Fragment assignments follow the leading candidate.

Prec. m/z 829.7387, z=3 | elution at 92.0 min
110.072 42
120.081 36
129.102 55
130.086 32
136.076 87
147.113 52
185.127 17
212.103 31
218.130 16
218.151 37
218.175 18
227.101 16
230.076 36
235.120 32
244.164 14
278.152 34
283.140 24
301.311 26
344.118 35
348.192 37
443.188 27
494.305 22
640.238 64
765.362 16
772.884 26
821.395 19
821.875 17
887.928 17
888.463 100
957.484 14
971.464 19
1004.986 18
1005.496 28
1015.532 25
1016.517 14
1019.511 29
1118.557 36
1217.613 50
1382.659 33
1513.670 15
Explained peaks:
| m/z | ion |
|---|---|
| 147.113 | y1 +K |
| 494.305 | y4 +PHL |
| 957.484 | y8 |
| 887.928 | y15++ |
| 1004.986 | y17++ +PH |
| 185.127 | b2 +LA |
| 348.192 | b3 +Y |
| 129.102 | y1-H2O |
| 130.086 | y1-NH3 |
| 110.072 | immonium H |
| 120.081 | immonium F |
| 136.076 | immonium Y |
| 1005.496 | y17++ isotope |
Putative IDs:
  LAYMPHTFFIGDHANMFPHLK (prob. 0.90)
Molecular formula: C118H167N29O27S2 | Calculated monoisotopic mass: 2486.2028 Da | Organism: Mus musculus | Precursor neutral mass: 2486.194 Da
Likely co-fragmented peptide: DNNVVFNRFFEMK, charge 2, m/z 830.40; its peaks: b2 230.076, y2 278.152, b3 344.118, b4 443.188, y7 971.464, b12 1513.670

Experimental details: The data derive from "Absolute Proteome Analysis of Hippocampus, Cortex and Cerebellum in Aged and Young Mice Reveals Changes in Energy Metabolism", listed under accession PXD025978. Species sampled: Mus musculus. Conditions of this sample: strain: C57BL/10J; extract: SDS lysate, MED FASP LysC and trypsin digest. Cleavage enzyme: trypsin. MS2 spectra: HCD, acquired on Q Exactive HF.